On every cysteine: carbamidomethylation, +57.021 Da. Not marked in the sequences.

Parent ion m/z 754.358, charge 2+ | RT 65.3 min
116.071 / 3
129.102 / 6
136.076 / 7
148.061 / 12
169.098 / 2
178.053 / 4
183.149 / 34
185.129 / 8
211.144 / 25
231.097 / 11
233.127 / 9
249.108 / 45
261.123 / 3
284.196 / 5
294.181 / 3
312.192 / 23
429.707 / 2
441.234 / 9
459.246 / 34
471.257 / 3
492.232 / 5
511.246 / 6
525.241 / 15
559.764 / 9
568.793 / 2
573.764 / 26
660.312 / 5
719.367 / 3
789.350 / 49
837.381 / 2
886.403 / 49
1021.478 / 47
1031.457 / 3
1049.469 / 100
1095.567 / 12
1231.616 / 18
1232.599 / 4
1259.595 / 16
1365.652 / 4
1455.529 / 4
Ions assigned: 148.061 is y1 +E; 249.108 is y2 +T; 459.246 is y4 +PI; 719.367 is y6 +PY; 660.312 is b5; 789.350 is b6 +E; 886.403 is b7 +P; 1049.469 is b8 +Y; 525.241 is b8++; 573.764 is b9++ +P; 1259.595 is b10 +I; 231.097 is y2-H2O; 441.234 is y4-H2O; 1031.457 is b8-H2O; 1021.478 is a8; 1231.616 is a10; 183.149 is PI-CO internal; 211.144 is PI internal; 233.127 is PY-CO internal; 261.123 is PY internal; 294.181 is PIT-H2O internal; 312.192 is PIT internal; 471.257 is PYPI internal; 136.076 is immonium Y
Interpretation: PDRQYEPYPITE
Probability: 0.99
Molecular formula: C68H98N16O23; Monoisotopic mass: 1506.6991 Da; Matched intensity: 87%; Bonds covered: 7 of 11; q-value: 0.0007; Source protein: Secretogranin-1 (Chgb, P16014); Organism: Mus musculus

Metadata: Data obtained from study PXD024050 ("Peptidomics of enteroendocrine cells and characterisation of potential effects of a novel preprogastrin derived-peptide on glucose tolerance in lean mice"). This one is from Mus musculus. Keep in mind that nobody digested this sample with a protease before measuring it. The data come from Q Exactive.